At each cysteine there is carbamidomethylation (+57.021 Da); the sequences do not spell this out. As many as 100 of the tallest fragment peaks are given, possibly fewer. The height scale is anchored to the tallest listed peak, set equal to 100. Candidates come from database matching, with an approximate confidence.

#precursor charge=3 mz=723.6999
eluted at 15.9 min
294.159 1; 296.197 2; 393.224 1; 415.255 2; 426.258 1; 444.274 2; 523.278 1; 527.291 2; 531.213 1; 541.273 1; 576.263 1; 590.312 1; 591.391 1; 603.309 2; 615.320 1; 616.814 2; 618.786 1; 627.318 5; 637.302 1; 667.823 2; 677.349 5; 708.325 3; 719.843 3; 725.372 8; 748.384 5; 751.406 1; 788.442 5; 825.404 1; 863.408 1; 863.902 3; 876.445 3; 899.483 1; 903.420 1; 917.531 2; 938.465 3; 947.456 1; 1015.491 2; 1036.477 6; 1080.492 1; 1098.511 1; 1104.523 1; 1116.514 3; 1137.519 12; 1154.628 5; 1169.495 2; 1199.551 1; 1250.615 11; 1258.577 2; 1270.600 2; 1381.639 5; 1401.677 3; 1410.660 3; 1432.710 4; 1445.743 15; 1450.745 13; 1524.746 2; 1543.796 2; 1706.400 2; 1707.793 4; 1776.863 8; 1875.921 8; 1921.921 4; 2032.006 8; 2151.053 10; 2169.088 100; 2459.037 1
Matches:
* HK[+27.9949]VYACEVTHQGLSSPVTK (confidence 85%)
* none of these (confidence 15%)
PTMs: formylation on K2
Elemental formula: C94H149N27O30S
Intensity explained: 55%
Cleavages seen: 10 of 18
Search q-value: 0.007
Precursor neutral mass: 2168.078 Da
Residues the ladder does not order: Y4-A5, C6-V8, H10-Q11, L13-S15, P16-V17, T18-K19
What each peak is:
m/z 294.16: b2
m/z 393.22: b3
m/z 444.27: y4
m/z 527.29: y10^2+
m/z 618.79: b10-17^2+
m/z 627.32: b5
m/z 719.84: b12^2+
m/z 788.44: y8
m/z 863.41: b15^2+
m/z 899.48: y9-17
m/z 903.42: b16-17^2+
m/z 938.47: y17^2+
m/z 1098.51: b9-18
m/z 1116.51: b9
m/z 1154.63: y11
m/z 1381.64: b11
m/z 1524.75: y14-18
m/z 1707.79: b15-18
m/z 1776.86: y16
m/z 1875.92: y17
m/z 1921.92: b17
m/z 2032.01: y18
m/z 2169.09: precursor

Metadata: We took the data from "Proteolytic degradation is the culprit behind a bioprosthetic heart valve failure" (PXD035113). The biological source of the sample is Homo sapiens. Peptides were generated by digestion with trypsin. Instrument = maXis.